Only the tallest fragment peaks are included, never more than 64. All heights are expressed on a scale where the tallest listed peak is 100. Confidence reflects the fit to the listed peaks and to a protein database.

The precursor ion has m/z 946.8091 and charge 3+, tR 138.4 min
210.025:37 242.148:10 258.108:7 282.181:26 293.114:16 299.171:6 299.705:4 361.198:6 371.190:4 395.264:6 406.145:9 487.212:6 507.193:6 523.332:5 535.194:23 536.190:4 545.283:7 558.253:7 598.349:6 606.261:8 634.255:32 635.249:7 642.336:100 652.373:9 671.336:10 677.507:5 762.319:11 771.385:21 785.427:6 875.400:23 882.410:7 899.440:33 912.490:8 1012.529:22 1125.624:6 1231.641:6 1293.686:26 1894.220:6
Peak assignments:
- internal-QE, 258.108
- internal-PAL, 282.181
- internal-YE, 293.114
- y2, 361.198
- internal-PALL, 395.264
- b3, 406.145
- a4, 507.193
- b4, 535.194
- y4, 545.283
- a5, 606.261
- b5, 634.255
- y5, 642.336
- internal-PALLQE, 652.373
- b6, 762.319
- y6, 771.385
- b7, 875.400
- y7-NH3, 882.410
- y7, 899.440
- y8, 1012.529
- y9, 1125.624
- y11, 1293.686
First choice: (pyro)-QMYEVQILKDADGAPALLQEPPSWR
Confidence: 0.99
Also possible: none found
Calculated monoisotopic mass: 2837.4058 Da | Share of listed intensity explained: 74% | Bonds covered: 13 of 24 | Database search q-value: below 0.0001 | Protein's organism: Leishmania tarentolae | Observed mass: 2837.405 Da | Order not fixed by the main ion series: Q1-Y3, L8-A14, P15-A16, P22-S23, W24-R25

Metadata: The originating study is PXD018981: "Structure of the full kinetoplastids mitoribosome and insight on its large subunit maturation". Species in the dataset: Leishmania tarentolae and Trypanosoma cruzi cruzi. Digestion protease: trypsin. Note that the instrument was Q Exactive.